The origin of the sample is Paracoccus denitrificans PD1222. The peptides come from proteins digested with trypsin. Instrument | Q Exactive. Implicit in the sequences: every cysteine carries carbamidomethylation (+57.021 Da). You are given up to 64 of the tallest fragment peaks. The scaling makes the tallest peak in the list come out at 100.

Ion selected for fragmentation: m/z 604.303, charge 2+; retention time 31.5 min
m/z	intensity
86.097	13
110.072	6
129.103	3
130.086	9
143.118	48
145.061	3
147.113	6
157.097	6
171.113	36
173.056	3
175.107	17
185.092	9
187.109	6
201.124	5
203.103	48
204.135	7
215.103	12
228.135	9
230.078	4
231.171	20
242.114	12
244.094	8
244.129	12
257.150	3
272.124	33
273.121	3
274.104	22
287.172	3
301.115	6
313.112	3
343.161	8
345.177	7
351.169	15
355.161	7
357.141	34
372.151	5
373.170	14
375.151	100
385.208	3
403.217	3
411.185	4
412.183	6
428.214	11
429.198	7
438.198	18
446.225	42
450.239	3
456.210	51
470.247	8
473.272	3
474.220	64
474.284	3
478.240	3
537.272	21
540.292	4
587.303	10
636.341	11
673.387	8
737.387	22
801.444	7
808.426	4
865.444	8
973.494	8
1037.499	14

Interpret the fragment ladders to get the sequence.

Precursor m/z = 604.303, charge = 2+, neutral mass = 1206.591 Da.

Beginning at water plus a proton (19.018), read the y ions from the C-terminus:
y1 147.113: +128.095 = K
y2 204.135: +57.022 = G
y3 351.169: +147.034 = M(+15.99)
y4 450.239: +99.070 = V
y5 537.272: +87.033 = S
y6 636.341: +99.069 = V
y7 737.387: +101.046 = T
y8 808.426: +71.039 = A
y9 865.444: +57.018 = G
y11 1037.499: +172.055 = perhaps D + G (order unknown)
What is left from the last y ion to MH+: 170.10 = perhaps A + V, or G + L/I (order unknown)

Start at 1.007 (a proton) and follow the b series from the N-terminus:
b2 171.113: +170.106 = perhaps A + V, or G + L/I (order unknown)
b3 228.135: +57.022 = G
b4 343.161: +115.026 = D

Partial sequence: {170.106}GDGATVSVM[+15.9949]GK.

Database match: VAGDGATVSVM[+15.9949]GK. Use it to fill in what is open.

VA accounts for the 170.106 gap (calc. 170.106).
Peptide mass: 1206.591 Da (calculated).

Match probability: 0.99
Annotated peaks: 129.103 is y1-H2O, 130.086 is y1-NH3, 143.118 is a2, 147.113 is y1, 171.113 is b2, 187.109 is y2-NH3, 204.135 is y2, 228.135 is b3, 230.078 is GDG internal, 244.094 is AGD internal, 287.172 is y3-CH4SO, 301.115 is AGDG internal, 343.161 is b4, 351.169 is y3, 450.239 is y4, 473.272 is y5-CH4SO, 537.272 is y5, 636.341 is y6, 673.387 is y7-CH4SO, 737.387 is y7, 801.444 is y9-CH4SO, 808.426 is y8, 865.444 is y9, 973.494 is y11-CH4SO, 1037.499 is y11